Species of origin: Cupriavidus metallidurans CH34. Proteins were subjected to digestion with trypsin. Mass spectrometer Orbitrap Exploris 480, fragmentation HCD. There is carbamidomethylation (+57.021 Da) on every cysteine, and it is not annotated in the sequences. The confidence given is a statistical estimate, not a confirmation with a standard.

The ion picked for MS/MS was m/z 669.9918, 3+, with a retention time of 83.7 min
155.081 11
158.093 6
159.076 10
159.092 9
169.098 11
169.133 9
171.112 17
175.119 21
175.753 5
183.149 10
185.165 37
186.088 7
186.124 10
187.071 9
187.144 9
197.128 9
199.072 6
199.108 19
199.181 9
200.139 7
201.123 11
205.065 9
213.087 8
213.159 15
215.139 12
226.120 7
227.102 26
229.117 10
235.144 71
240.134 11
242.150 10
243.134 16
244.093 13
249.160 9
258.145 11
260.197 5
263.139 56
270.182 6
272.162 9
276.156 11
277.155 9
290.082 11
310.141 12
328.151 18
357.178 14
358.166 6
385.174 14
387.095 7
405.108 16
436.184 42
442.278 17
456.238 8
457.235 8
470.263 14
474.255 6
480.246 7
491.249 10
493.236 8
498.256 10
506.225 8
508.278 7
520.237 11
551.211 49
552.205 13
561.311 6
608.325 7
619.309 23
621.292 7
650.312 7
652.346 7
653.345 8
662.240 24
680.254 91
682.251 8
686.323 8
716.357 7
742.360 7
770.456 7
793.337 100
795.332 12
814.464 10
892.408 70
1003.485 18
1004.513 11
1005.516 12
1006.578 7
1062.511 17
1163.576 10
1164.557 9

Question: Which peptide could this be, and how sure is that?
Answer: VYIDQPETGIVIEDCEK 99%

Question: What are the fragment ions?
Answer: {"159.076": "internal TG", "171.112": "internal GI", "185.165": "internal IV-CO", "199.108": "internal PE-CO", "201.123": "internal ID-CO", "213.159": "internal IV", "215.139": "internal IE-CO", "226.120": "internal QP", "227.102": "internal PE", "229.117": "internal ID", "235.144": "a_2", "243.134": "internal IE", "244.093": "internal DQ", "249.160": "internal YI-CO", "258.145": "y_2-H2O", "263.139": "b_2", "270.182": "internal GIV", "272.162": "internal TGI", "276.156": "y_2", "277.155": "internal YI", "290.082": "internal CE", "310.141": "internal PET-H2O", "328.151": "internal PET", "357.178": "internal IDQ", "385.174": "internal PETG", "387.095": "internal EDC-H2O", "405.108": "internal EDC", "436.184": "y_3", "491.249": "b_4", "498.256": "internal PETGI", "520.237": "internal YIDQ", "551.211": "y_4", "619.309": "b_5", "662.240": "y_5-H2O", "680.254": "y_5", "686.323": "y_12-H2O²⁺", "716.357": "b_6", "793.337": "y_6", "892.408": "y_7", "1003.485": "b_9", "1062.511": "y_9", "1163.576": "y_10"}

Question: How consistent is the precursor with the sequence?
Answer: Compared with the calculated m/z (669.9908), the error amounts to +1.4 ppm.